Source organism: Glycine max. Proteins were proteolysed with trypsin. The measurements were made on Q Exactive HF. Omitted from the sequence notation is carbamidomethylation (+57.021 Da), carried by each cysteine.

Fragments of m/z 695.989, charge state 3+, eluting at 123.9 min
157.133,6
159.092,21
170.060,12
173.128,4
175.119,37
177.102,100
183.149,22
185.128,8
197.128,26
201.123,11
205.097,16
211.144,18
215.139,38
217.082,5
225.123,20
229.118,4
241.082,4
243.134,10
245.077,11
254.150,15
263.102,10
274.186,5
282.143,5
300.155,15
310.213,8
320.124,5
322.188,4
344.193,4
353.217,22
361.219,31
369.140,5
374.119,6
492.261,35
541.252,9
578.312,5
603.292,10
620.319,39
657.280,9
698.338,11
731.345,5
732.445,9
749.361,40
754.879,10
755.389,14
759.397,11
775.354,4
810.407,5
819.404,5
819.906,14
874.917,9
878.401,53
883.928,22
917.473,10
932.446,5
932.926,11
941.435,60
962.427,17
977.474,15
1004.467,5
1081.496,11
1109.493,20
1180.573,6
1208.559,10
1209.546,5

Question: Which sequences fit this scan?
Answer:
1. GFDEEIRDFVEEQMSVR [99%]

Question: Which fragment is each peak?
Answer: 175.119: y(1) | 177.102: a(2) | 201.123: VE-CO internal | 205.097: b(2) | 215.139: EI-CO internal | 217.082: DE-CO internal | 225.123: EI-H2O internal | 229.118: VE internal | 243.134: EI internal | 245.077: DE internal | 263.102: FD internal | 274.186: y(2) | 320.124: b(3) | 344.193: y(3)-NH3 | 361.219: y(3) | 374.119: DEE internal | 492.261: y(4) | 603.292: y(5)-NH3 | 620.319: y(5) | 698.338: y(11)^2 | 731.345: y(6)-H2O | 749.361: y(6) | 754.879: y(12)^2 | 819.404: y(13)^2 | 874.917: y(14)-H2O^2 | 878.401: y(7) | 883.928: y(14)^2 | 932.926: y(15)-NH3^2 | 941.435: y(15)^2 | 962.427: b(8) | 977.474: y(8) | 1081.496: a(9) | 1109.493: b(9) | 1208.559: b(10)

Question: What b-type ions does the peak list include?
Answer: b2, b3, b8, b9 and b10.

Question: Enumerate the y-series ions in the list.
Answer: y1, y2, y3, y4, y5, y6, y7, y8, y11, y12, y13, y14 and y15.